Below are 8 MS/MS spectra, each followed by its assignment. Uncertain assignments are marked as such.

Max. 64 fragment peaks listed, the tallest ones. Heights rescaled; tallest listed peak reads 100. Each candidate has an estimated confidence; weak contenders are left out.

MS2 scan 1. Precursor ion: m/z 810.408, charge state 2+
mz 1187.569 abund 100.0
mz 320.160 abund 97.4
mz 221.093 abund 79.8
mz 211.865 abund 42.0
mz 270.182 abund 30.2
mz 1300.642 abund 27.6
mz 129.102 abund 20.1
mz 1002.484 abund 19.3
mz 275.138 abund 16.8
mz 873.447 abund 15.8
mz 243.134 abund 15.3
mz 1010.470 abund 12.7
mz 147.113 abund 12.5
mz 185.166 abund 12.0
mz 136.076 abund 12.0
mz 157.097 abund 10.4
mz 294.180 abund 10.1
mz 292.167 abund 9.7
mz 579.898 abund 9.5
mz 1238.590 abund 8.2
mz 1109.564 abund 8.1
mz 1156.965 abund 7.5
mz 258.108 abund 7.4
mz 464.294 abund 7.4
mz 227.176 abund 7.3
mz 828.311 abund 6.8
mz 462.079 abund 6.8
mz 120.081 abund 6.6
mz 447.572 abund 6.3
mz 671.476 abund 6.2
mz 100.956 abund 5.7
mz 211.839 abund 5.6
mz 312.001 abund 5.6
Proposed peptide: YGVIGQETN(-17.03)GPGGLFK (confidence 70%) / something unlisted (confidence 30%)
Identified fragments: 147.113 [y1]; 294.180 [y2]; 464.294 [y4]; 873.447 [y9]; 1002.484 [y10]; 1187.569 [y12]; 1300.642 [y13]; 221.093 [b2]; 320.160 [b3]; 129.102 [y1-H2O]; 292.167 [a3]; 157.097 [internal-GV]; 258.108 [internal-QE]; 270.182 [internal-GVI]; 120.081 [immonium F]; 136.076 [immonium Y]

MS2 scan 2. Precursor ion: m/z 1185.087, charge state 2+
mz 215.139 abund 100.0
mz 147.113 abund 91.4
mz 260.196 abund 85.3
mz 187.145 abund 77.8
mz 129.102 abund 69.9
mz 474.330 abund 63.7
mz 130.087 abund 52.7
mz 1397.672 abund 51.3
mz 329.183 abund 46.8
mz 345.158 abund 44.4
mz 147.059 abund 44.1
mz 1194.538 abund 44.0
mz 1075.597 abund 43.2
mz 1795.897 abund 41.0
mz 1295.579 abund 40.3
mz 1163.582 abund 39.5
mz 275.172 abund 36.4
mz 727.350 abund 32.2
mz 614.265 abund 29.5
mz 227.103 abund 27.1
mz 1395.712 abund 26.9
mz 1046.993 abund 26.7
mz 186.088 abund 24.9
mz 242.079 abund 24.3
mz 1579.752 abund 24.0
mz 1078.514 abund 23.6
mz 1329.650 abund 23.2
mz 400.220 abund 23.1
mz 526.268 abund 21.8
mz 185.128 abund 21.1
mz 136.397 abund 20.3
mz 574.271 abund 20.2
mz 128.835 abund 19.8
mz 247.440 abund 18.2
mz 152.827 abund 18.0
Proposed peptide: TLNAC(+71.04)GIEVAETPSVMGETLIK + a sodium ion in place of a proton (+21.982 Da) (site open) (confidence 40%) / something unlisted (confidence 60%)
Identified fragments: 147.113 [y1]; 260.196 [y2]; 474.330 [y4]; 1397.672 [y13]; 1795.897 [y17]; 215.139 [b2]; 329.183 [b3]; 400.220 [b4]; 574.271 [b5]; 1194.538 [b11]; 1295.579 [b12]; 129.102 [y1-H2O]; 130.087 [y1-NH3]; 614.265 [b6-NH3]; 727.350 [b7-NH3]; 187.145 [a2]; 186.088 [internal-NA]; 345.158 [internal-C[+71.0371]GI]

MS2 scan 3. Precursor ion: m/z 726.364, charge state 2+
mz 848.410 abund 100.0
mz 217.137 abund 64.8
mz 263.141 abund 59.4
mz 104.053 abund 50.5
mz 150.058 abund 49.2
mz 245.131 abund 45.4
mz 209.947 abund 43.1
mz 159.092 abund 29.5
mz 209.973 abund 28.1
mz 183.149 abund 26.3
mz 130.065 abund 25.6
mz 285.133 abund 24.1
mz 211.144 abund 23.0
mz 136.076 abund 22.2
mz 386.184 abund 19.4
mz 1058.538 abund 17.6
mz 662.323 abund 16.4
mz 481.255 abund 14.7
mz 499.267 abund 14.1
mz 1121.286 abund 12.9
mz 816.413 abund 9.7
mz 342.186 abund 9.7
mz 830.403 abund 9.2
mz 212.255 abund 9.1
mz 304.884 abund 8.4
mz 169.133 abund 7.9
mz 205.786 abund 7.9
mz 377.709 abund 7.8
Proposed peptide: FHTIYWPIMLM (confidence 99%)
Identified fragments: 150.058 [y1]; 263.141 [y2]; 285.133 [b2]; 386.184 [b3]; 499.267 [b4]; 662.323 [b5]; 848.410 [b6]; 1058.538 [b8]; 245.131 [y2-H2O]; 481.255 [b4-H2O]; 830.403 [b6-H2O]; 183.149 [internal-PI-CO]; 211.144 [internal-PI]; 104.053 [immonium M]; 136.076 [immonium Y]; 159.092 [immonium W]

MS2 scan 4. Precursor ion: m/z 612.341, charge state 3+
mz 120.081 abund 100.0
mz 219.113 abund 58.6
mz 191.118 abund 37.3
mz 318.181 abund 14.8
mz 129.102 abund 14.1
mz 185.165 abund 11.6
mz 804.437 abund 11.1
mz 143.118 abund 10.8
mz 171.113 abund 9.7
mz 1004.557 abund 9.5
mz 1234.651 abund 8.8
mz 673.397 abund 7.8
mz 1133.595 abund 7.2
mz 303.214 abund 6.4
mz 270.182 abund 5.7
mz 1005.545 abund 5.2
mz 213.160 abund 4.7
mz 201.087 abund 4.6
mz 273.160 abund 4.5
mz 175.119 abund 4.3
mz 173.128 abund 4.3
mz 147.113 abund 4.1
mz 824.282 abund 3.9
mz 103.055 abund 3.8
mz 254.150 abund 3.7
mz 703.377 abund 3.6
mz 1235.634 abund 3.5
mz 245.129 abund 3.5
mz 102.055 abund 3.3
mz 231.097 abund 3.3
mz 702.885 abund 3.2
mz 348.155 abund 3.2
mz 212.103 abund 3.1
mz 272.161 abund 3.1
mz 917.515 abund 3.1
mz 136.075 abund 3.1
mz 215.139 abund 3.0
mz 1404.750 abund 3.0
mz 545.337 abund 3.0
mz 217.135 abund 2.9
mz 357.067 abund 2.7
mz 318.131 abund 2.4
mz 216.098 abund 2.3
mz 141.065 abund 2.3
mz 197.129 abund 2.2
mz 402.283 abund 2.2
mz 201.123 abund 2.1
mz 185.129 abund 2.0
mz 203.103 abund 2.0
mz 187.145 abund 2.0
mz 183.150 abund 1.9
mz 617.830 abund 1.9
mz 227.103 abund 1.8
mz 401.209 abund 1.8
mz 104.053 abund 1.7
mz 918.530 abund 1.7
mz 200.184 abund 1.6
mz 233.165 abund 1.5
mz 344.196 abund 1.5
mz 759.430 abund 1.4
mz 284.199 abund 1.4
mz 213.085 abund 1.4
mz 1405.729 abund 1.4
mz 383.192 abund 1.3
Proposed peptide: FAVLGLTESLMQE(+14.02)VRK (confidence 90%)
Identified fragments: 147.113 [y1]; 303.214 [y2]; 402.283 [y3]; 545.337 [y4]; 673.397 [y5]; 804.437 [y6]; 917.515 [y7]; 1004.557 [y8]; 1133.595 [y9]; 1234.651 [y10]; 617.830 [y10++]; 1404.750 [y12]; 702.885 [y12++]; 759.430 [y13++]; 219.113 [b2]; 318.181 [b3]; 129.102 [y1-H2O]; 191.118 [a2]; 143.118 [internal-AV-CO]; 171.113 [internal-AV]; 173.128 [internal-SL-CO]; 185.165 [internal-VL-CO]; 187.145 [internal-LT-CO]; 197.129 [internal-LT-H2O]; 201.123 [internal-SL]; 203.103 [internal-TE-CO]; 213.085 [internal-TE-H2O]; 213.160 [internal-VL]; 215.139 [internal-LT]; 217.135 [internal-LM-CO]; 231.097 [internal-TE]; 245.129 [internal-LM]; 254.150 [internal-GLT-H2O]; 270.182 [internal-VLG]; 272.161 [internal-GLT]; 284.199 [internal-AVL]; 318.131 [internal-TES]; 102.055 [immonium E]; 104.053 [immonium M]; 120.081 [immonium F]

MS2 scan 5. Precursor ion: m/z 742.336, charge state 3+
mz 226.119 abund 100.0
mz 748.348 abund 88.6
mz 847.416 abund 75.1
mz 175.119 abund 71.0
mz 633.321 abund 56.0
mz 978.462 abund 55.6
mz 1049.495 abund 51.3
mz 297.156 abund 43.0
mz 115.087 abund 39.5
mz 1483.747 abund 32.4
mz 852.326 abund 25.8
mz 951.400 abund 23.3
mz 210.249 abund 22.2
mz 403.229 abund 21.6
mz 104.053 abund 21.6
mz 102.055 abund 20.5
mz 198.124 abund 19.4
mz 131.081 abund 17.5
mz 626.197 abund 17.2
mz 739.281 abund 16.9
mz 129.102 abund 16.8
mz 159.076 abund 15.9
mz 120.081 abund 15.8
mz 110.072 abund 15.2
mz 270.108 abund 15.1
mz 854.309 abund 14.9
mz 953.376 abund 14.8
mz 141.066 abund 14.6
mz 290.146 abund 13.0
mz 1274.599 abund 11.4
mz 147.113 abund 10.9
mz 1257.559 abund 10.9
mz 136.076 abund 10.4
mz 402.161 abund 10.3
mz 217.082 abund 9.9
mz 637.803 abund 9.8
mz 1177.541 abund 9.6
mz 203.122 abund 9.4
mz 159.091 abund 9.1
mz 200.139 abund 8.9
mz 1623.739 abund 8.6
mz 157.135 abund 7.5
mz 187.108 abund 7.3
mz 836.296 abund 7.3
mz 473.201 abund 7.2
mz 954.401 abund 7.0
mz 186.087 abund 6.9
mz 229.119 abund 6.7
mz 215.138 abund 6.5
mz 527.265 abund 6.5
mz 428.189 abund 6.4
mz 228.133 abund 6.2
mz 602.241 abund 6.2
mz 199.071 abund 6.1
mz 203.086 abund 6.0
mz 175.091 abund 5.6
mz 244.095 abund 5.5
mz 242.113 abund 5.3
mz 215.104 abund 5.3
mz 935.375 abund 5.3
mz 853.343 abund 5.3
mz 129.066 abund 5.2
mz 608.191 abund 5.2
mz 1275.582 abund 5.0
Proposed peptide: ASENAEIDVPQAMVDTELDR with a sodium ion in place of a proton (+21.982 Da) (unlocalised) (confidence 90%)
Identified fragments: 175.119 [y1]; 290.146 [y2]; 403.229 [y3]; 633.321 [y5]; 748.348 [y6]; 847.416 [y7]; 978.462 [y8]; 1049.495 [y9]; 1177.541 [y10]; 1274.599 [y11]; 637.803 [y11++]; 1623.739 [y14]; 159.076 [b2]; 402.161 [b4]; 473.201 [b5]; 602.241 [b6]; 852.326 [b8]; 951.400 [b9]; 1257.559 [y11-NH3]; 141.066 [b2-H2O]; 270.108 [b3-H2O]; 131.081 [a2]; 175.091 [internal-AM-CO]; 186.087 [internal-NA]; 187.108 [internal-VD-CO]; 198.124 [internal-PQ-CO]; 199.071 [internal-SE-H2O]; 203.086 [internal-AM]; 215.104 [internal-VD]; 217.082 [internal-SE]; 226.119 [internal-PQ]; 229.119 [internal-LD]; 244.095 [internal-EN]; 297.156 [internal-PQA]; 527.265 [internal-PQAMV]; 102.055 [immonium E]; 104.053 [immonium M]

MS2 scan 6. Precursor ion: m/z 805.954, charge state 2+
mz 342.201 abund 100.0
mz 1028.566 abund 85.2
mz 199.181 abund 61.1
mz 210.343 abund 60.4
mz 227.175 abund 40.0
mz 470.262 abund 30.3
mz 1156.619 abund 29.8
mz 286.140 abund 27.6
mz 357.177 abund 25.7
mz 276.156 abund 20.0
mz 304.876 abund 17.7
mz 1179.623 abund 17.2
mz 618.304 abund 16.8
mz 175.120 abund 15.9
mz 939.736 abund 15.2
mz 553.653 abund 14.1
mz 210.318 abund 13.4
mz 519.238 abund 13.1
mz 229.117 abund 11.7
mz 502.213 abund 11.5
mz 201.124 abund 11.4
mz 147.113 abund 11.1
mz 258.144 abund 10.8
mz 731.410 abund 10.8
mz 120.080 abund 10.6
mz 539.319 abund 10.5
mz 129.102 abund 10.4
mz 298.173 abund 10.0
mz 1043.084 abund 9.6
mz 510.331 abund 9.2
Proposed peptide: LLDLGAPSIIVQN(+0.98)EK (confidence 98%)
Identified fragments: 147.113 [y1]; 276.156 [y2]; 519.238 [y4]; 618.304 [y5]; 1028.566 [y9]; 1156.619 [y11]; 227.175 [b2]; 342.201 [b3]; 129.102 [y1-H2O]; 258.144 [y2-H2O]; 502.213 [y4-NH3]; 199.181 [a2]; 201.124 [internal-SI]; 229.117 [internal-LD]; 286.140 [internal-DLG]; 357.177 [internal-DLGA]; 510.331 [internal-PSIIV]

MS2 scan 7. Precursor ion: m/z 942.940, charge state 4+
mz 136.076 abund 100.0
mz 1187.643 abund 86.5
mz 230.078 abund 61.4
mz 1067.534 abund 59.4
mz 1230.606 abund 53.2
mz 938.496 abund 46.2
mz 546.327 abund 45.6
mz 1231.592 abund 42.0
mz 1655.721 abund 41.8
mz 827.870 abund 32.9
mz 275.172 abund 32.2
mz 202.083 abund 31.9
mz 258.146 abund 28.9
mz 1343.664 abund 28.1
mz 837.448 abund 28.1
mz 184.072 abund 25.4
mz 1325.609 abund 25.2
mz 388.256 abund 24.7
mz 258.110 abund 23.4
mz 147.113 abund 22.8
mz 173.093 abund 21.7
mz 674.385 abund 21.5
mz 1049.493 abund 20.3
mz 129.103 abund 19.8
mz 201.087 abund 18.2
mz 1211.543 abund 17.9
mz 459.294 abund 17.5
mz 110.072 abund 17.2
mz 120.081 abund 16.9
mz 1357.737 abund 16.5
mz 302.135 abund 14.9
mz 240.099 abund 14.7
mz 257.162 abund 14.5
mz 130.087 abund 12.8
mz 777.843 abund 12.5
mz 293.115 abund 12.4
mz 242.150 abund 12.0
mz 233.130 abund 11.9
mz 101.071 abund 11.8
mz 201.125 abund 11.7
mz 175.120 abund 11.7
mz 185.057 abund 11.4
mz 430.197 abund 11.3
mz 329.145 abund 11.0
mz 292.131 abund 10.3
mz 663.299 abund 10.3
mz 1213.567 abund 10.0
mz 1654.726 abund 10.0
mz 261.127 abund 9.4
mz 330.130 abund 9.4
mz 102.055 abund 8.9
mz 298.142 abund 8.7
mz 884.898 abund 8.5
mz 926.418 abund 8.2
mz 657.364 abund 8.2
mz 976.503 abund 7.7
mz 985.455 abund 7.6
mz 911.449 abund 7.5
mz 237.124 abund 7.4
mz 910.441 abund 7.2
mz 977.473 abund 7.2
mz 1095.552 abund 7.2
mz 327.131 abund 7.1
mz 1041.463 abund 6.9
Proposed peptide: NDPYALHVN(+0.98)GEIDDVDDITAEQLYETYQSAIQK (confidence 90%)
Identified fragments: 147.113 [y1]; 275.172 [y2]; 388.256 [y3]; 459.294 [y4]; 546.327 [y5]; 674.385 [y6]; 837.448 [y7]; 938.496 [y8]; 1067.534 [y9]; 1230.606 [y10]; 230.078 [b2]; 327.131 [b3]; 910.441 [b8]; 1211.543 [b11]; 777.843 [b14++]; 884.898 [b16++]; 1655.721 [b29++]; 129.103 [y1-H2O]; 130.087 [y1-NH3]; 257.162 [y2-H2O]; 258.146 [y2-NH3]; 657.364 [y6-NH3]; 1213.567 [y10-NH3]; 202.083 [a2]; 173.093 [internal-TA]; 201.087 [internal-AE]; 233.130 [internal-PY-CO]; 240.099 [internal-EQ-H2O]; 242.150 [internal-QL]; 258.110 [internal-EQ]; 261.127 [internal-PY]; 292.131 [internal-YQ]; 293.115 [internal-YE]; 302.135 [internal-TAE]; 329.145 [internal-AEQ]; 330.130 [internal-DDV]; 430.197 [internal-TAEQ]; 101.071 [immonium Q]; 102.055 [immonium E]; 110.072 [immonium H]; 136.076 [immonium Y]; 911.449 [b8 M+1]

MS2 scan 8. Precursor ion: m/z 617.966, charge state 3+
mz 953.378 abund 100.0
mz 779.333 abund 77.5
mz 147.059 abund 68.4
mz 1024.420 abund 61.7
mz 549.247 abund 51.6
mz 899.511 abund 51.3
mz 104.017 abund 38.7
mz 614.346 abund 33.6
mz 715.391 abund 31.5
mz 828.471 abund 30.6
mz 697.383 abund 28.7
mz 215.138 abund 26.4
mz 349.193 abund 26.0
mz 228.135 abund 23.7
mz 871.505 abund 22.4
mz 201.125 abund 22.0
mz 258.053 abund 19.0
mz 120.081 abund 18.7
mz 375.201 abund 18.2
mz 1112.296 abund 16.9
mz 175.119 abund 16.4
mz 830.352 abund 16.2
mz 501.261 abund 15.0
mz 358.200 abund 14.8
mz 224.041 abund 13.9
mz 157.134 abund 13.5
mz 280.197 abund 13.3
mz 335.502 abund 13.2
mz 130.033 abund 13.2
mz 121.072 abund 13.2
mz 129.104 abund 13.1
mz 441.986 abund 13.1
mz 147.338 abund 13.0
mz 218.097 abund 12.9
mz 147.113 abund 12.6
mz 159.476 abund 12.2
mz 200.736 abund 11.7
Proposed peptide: MRVNITLAC[+71.0371]TEC[+71.0371]GE[+14.0157]R (confidence 40%) / something unlisted (confidence 60%)
Identified fragments: 175.119 [y1]; 375.201 [y3]; 549.247 [y4]; 779.333 [y6]; 953.378 [y7]; 1024.420 [y8]; 501.261 [b4]; 614.346 [b5]; 715.391 [b6]; 358.200 [b6++]; 828.471 [b7]; 899.511 [b8]; 697.383 [b6-H2O]; 349.193 [b6-H2O++]; 215.138 [internal-IT]; 228.135 [internal-NI]

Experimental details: The biological source of the sample is Bacillus subtilis subsp. subtilis str. 168. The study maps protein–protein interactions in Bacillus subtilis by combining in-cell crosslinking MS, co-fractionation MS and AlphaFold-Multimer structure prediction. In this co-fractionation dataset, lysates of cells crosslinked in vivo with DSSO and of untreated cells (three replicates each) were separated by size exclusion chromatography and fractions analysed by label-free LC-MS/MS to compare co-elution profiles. Protein cleavage by trypsin. The instrument in this experiment was Q Exactive.